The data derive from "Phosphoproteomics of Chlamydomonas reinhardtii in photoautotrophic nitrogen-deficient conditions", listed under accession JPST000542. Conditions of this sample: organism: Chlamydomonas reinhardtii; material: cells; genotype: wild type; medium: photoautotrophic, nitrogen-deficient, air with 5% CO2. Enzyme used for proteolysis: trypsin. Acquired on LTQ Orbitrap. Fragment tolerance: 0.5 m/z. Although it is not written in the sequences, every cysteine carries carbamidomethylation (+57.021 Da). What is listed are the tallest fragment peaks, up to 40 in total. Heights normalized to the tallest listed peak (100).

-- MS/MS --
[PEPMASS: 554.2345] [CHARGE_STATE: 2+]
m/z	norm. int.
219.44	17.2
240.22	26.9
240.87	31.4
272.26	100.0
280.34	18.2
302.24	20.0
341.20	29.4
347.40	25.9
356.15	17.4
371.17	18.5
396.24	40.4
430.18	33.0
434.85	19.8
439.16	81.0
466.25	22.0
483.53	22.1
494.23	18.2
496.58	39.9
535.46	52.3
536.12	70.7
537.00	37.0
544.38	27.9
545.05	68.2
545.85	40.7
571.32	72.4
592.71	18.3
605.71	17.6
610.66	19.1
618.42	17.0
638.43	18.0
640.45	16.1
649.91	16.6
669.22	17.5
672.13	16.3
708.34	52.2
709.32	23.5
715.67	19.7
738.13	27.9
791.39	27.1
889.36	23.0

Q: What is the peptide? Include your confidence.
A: FAT[Phospho]GVLS[Phospho]PR
Probability: 0.99
Not ruled out: -

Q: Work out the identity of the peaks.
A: {"272.26": "y2", "439.16": "y3", "571.32": "b6-98", "545.05": "parent-18(2+)", "708.34": "y6", "396.24": "y7-98(2+)", "341.20": "y3-98", "791.39": "y7-98", "709.32": "y6 13C", "889.36": "y7", "302.24": "b3-98", "669.22": "b6"}